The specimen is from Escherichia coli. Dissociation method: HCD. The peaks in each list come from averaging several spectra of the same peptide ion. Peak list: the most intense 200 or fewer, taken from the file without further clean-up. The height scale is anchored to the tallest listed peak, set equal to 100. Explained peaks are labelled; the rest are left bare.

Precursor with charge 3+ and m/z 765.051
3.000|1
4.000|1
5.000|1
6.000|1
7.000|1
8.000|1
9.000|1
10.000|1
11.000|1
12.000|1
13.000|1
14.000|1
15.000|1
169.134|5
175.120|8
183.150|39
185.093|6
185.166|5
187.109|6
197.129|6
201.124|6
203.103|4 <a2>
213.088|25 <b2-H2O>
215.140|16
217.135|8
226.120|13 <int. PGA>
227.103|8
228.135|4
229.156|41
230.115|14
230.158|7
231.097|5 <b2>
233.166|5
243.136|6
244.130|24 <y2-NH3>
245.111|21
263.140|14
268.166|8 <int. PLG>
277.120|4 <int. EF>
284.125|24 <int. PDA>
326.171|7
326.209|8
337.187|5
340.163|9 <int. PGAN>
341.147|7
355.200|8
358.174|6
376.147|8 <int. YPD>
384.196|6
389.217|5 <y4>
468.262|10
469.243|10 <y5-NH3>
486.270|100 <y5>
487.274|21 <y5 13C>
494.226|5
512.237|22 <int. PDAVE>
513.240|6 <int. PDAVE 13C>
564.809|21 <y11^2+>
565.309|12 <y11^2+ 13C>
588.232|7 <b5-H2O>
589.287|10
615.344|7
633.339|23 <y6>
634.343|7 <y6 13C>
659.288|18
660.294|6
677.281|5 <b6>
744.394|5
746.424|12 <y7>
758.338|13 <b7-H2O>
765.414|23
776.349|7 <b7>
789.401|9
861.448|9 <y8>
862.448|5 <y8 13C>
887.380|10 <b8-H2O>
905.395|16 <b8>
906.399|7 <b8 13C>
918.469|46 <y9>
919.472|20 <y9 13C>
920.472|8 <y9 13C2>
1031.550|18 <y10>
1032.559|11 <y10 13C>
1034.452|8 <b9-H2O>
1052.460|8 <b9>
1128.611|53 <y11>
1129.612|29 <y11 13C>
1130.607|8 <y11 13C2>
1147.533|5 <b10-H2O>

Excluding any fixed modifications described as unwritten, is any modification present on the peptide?
No reportable modification.

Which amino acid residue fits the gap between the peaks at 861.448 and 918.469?
Measured gap 57.021 versus residue mass 57.021: a match to glycine (G).

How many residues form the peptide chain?
Peptide length = 21 residues.

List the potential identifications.
ETYPDAVEFLPLGDLFPGANK
Confidence: almost certain

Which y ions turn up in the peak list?
y4, y5, y6, y7, y8, y9, y10 and y11.

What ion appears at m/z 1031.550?
m/z 1031.550, ion y10, the last 10 residues (LGDLFPGANK), charge 1+.

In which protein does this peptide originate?
Ribosomal RNA small subunit methyltransferase F (rsmF, P76273), residues 263 to 283.

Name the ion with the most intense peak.
The m/z 486.270 peak is y5, meaning the last 5 residues (PGANK), charge 1+.